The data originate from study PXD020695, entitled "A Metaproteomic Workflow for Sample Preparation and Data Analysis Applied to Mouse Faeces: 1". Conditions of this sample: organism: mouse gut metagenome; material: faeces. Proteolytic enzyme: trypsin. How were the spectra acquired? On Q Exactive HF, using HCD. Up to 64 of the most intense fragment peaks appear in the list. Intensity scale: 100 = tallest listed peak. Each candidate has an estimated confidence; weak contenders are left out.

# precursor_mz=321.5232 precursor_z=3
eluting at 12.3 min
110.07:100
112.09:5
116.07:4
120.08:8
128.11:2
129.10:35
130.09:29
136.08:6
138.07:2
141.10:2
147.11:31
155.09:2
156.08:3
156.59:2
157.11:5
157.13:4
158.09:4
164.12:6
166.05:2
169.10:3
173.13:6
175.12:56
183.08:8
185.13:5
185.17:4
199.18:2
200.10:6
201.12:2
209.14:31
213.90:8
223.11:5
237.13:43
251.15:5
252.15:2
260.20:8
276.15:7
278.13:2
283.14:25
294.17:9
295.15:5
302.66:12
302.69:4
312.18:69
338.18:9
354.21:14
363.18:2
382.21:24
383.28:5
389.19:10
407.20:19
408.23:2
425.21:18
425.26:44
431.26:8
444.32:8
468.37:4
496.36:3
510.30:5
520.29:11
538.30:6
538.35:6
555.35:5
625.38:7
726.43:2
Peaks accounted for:
mz,ion
110.07,Imm-H
312.18,y2
175.12,y1
425.26,y3
237.13,b2
209.14,a2
407.20,b4-H2O
425.21,b4
520.29,b5-H2O
338.18,b3
294.17,y2-H2O
625.38,y5
538.30,b5
173.13,internal-VT-CO
538.35,y4
251.15,internal-LH
510.30,a5
157.11,y1-H2O
295.15,y2-NH3
112.09,Imm-R-NH3
158.09,y1-NH3
156.59,y2^2
201.12,internal-VT
408.23,y3-NH3
726.43,y6
Candidate: HVTSLLHR (50%); or HVTSILHR (50%)
These differ only by I and L, which have the same mass.
Precursor neutral mass: 961.548 Da